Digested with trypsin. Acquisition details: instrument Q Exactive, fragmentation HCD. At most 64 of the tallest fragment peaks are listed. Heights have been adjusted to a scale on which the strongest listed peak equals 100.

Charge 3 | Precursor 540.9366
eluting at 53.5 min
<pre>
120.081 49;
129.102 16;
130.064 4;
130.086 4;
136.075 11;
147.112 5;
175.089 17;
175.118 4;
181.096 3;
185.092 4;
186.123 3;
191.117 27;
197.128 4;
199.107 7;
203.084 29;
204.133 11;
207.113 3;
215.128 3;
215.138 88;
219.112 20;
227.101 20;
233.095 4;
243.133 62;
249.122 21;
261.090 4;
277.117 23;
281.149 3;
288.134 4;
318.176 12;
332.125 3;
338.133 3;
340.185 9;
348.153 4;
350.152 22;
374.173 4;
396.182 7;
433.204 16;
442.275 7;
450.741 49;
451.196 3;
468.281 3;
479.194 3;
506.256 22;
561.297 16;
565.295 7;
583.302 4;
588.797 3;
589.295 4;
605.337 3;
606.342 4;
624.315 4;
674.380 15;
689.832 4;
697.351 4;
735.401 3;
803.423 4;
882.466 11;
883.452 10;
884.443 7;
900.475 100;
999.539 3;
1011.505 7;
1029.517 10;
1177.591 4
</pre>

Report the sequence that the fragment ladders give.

Converting the precursor at m/z 540.9366 (3+) to neutral mass gives 1619.788 Da.

The y series is read from the C-terminus and starts from water plus a proton (19.018):
y1 147.112: +128.094 = K
y2 204.133: +57.021 = G
y3 318.176: +114.043 = N
y4 433.204: +115.028 = D
y5 561.297: +128.093 = K
y6 674.380: +113.083 = L/I
y7 803.423: +129.043 = E
y8 900.475: +97.052 = P
y9 1029.517: +129.042 = E
Between the last y ion and the whole peptide (MH+): 591.28 = an unread stretch

Series: b; read from: N-terminus; start: a proton (1.007):
b2 243.133: +242.126 = maybe E + L/I, or K + N; order not shown
b3 374.173: +131.040 = M

Between the cleavages of b 374.173 and y 1029.517, by the precursor mass: 218.11 = maybe A + F; order not shown

Together the steps give [242.126]M[218.11]EPELKDNGK, with each open stretch written as its mass. Any L could be I.

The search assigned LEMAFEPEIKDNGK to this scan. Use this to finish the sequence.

242.126: LE, 242.127 by calculation
218.11: AF, 218.106 by calculation
Whole peptide: calculated 1619.787 Da, measured 1619.788.

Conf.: very strong, 99%
Ions assigned: 147.11 (y1) | 204.13 (y2) | 318.18 (y3) | 433.20 (y4) | 561.30 (y5) | 281.15 (y5^2) | 674.38 (y6) | 803.42 (y7) | 900.48 (y8) | 450.74 (y8^2) | 1029.52 (y9) | 588.80 (y10^2) | 624.32 (y11^2) | 689.83 (y12^2) | 243.13 (b2) | 374.17 (b3) | 129.10 (y1-H2O) | 130.09 (y1-NH3) | 186.12 (y2-H2O) | 882.47 (y8-H2O) | 883.45 (y8-NH3) | 1011.51 (y9-H2O) | 506.26 (y9-H2O^2) | 215.14 (a2) | 175.09 (internal-MA-CO) | 191.12 (internal-AF-CO) | 199.11 (internal-EP-CO) | 203.08 (internal-MA) | 219.11 (internal-AF) | 227.10 (internal-EP) | 233.10 (internal-EM-CO) | 249.12 (internal-FE-CO) | 261.09 (internal-EM) | 277.12 (internal-FE) | 332.13 (internal-EMA) | 340.19 (internal-PEI) | 348.15 (internal-AFE) | 350.15 (internal-MAF) | 468.28 (internal-PEIK) | 479.19 (internal-EMAF) | 583.30 (internal-PEIKD) | 697.35 (internal-PEIKDN) | 120.08 (immonium F) | 589.30 (y10^2 iso1)